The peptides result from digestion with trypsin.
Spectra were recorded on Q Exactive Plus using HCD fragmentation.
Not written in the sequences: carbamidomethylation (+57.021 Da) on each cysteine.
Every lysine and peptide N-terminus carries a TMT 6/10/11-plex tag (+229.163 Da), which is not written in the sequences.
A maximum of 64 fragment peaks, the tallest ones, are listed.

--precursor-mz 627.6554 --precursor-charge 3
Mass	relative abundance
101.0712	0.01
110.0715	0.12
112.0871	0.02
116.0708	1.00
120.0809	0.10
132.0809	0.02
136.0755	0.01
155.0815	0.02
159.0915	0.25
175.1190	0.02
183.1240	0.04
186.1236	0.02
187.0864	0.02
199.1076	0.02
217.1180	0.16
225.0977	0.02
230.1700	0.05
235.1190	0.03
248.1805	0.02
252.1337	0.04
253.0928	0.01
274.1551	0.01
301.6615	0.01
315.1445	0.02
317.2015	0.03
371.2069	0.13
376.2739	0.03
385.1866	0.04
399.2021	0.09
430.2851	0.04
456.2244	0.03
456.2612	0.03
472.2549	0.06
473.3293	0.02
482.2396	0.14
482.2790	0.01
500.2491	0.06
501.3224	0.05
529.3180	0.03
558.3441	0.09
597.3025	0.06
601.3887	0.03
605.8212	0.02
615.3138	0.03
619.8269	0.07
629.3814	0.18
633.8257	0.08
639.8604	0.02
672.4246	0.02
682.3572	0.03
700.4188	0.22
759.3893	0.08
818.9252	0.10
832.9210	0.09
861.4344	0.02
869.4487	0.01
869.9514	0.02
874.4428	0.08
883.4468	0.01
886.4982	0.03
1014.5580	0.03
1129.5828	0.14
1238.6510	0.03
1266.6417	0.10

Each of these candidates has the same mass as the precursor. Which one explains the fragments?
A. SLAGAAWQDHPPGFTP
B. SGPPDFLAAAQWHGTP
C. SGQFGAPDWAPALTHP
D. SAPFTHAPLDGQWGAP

A

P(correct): 0.99
Fragment annotation:
  101.0712 Q immonium
  110.0715 H immonium
  116.0708 y1
  120.0809 F immonium
  155.0815 int PG
  159.0915 W immonium
  199.1076 y2-H2O
  217.1180 y2
  225.0977 int DH-CO
  230.1700 cleaved tag
  235.1190 int HP
  252.1337 int PPG
  253.0928 int DH
  315.1445 int WQ
  317.2015 b1
  399.2021 int PPGF
  430.2851 b2
  473.3293 a3
  500.2491 y5-H2O
  501.3224 b3
  558.3441 b4
  597.3025 y6-H2O
  601.3887 a5
  615.3138 y6
  629.3814 b5
  633.8257 b10++
  672.4246 a6
  682.3572 b11++
  700.4188 b6
  759.3893 b13++
  832.9210 b14++
  874.4428 b15-H2O++
  883.4468 b15++
  886.4982 b7
  1014.5580 b8
  1129.5828 b9
  1238.6510 a10
  1266.6417 b10